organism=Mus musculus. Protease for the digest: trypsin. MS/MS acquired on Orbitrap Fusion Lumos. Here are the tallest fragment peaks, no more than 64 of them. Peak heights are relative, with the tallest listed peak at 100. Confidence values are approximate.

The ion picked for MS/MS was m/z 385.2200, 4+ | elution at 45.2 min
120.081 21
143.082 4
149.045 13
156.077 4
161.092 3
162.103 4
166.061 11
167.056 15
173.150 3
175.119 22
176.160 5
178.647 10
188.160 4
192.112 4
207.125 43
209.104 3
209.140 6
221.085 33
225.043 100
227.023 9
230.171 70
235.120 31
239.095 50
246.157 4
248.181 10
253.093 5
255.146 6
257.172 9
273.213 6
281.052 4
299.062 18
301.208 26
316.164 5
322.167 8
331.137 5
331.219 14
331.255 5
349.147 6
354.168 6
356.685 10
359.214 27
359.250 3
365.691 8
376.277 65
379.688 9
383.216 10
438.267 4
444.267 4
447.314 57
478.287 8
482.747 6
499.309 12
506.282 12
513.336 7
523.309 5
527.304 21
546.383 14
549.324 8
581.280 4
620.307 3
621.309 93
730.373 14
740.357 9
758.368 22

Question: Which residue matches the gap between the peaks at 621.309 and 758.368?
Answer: Delta = 137.059; match: histidine (H) (residue mass 137.059).

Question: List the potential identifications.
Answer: (+229.16)-EFDHPHVAK(+229.16)
Confidence: firm, 99%

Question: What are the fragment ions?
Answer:
ion	m/z
imm F	120.081
tag ion	230.171
a1	331.219
b1	359.214
y1-NH3	359.250
y1	376.277
b4^2+	379.688
y2	447.314
a2	478.287
b2	506.282
y3	546.383
b3	621.309
a4	730.373
b4-H2O	740.357
b4	758.368

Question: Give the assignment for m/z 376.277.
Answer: mz=376.277; ion=y1; description=the last residue (K), charge 1+

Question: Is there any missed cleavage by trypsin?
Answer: Missed sites: 0.

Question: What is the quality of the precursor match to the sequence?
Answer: Compared with the calculated m/z (385.2186), the error amounts to +3.5 ppm.